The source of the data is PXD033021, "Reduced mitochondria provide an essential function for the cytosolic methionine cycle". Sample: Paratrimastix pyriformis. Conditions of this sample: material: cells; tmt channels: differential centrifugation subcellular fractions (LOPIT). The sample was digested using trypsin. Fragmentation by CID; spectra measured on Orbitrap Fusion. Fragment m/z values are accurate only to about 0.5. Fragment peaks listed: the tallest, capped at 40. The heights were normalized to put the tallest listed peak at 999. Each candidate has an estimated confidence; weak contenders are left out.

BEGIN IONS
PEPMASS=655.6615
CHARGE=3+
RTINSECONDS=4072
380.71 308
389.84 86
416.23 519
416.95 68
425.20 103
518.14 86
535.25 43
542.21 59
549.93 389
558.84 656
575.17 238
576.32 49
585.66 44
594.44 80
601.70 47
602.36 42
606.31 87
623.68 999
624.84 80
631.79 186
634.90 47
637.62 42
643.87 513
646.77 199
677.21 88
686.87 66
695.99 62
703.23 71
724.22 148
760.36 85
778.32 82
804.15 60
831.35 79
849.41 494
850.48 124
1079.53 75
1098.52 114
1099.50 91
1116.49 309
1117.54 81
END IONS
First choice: [+229.1629]-AYAAATAPTNTQGPMDR [firm]
Modifications: a TMT 6/10/11-plex tag on the N-terminus; Calculated monoisotopic mass: 1963.9625 Da; Precursor error: +0.1 ppm; Bond coverage: 9 of 16; From protein: Uncharacterized protein (PAPYR_2384, A0ABQ8UR65); Neutral mass: 1963.963 Da; Residues the ladder does not order: A1-A3, P8-N10, P14-R17
Peak assignments: 389.84 b6 2+; 425.20 b7 2+; 518.14 y4; 535.25 b3; 558.84 y10 2+; 575.17 y5; 576.32 y5 iso1; 594.44 y11 2+; 606.31 b4; 631.79 b11 2+; 677.21 b5; 686.87 b12-H2O 2+; 695.99 b12 2+; 703.23 y6; 724.22 b13 2+; 760.36 b6-H2O; 778.32 b6; 804.15 y7; 831.35 b7-H2O; 849.41 b7; 850.48 b7 iso1; 1116.49 y10; 1117.54 y10 iso1